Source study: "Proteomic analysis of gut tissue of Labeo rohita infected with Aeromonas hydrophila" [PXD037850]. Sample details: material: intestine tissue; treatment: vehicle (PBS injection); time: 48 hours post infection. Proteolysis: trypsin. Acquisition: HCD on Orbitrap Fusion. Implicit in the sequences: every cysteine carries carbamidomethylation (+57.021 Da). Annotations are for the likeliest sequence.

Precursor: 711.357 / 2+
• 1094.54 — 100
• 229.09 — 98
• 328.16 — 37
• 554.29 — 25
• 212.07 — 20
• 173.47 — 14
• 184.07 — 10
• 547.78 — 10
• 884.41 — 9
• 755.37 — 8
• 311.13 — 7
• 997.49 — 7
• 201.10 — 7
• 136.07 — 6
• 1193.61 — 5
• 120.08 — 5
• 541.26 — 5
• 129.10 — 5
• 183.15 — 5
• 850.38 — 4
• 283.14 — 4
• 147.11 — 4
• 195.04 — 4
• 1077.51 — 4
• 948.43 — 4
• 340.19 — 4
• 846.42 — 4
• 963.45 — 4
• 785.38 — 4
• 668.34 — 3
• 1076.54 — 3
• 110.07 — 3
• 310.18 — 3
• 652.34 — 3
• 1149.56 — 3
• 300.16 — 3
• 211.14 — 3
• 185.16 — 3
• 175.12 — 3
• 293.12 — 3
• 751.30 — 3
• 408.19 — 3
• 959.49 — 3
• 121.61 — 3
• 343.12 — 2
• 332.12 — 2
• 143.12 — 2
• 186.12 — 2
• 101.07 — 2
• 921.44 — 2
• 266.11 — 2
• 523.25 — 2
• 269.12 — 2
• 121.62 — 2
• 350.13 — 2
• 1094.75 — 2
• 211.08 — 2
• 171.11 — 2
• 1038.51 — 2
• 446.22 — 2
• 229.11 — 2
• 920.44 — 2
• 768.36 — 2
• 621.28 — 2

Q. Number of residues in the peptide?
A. The peptide has 12 residues.

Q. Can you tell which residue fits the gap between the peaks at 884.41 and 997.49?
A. The two peaks differ by 113.08; this matches leucine or isoleucine (L/I), residue mass 113.08.

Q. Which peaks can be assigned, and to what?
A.
147.11: y1
310.18: y2
554.29: y4
668.34: y5
755.37: y6
884.41: y7
997.49: y8
1094.54: y9
547.78: y9^2
1193.61: y10
229.09: b2
328.16: b3
129.10: y1-H2O
1076.54: y9-H2O
1077.51: y9-NH3
211.08: b2-H2O
212.07: b2-NH3
311.13: b3-NH3
408.19: b4-NH3
948.43: b9-NH3
201.10: a2
300.16: a3
183.15: PL-CO internal
211.14: PL internal
340.19: PLE internal
541.26: PLESN internal
120.08: Imm-F
136.07: Imm-Y

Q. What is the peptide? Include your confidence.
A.
1. NNVPLESNPFYK (99%)

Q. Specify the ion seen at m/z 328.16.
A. m/z 328.16 is b3: the first 3 residues (NNV), charge 1+.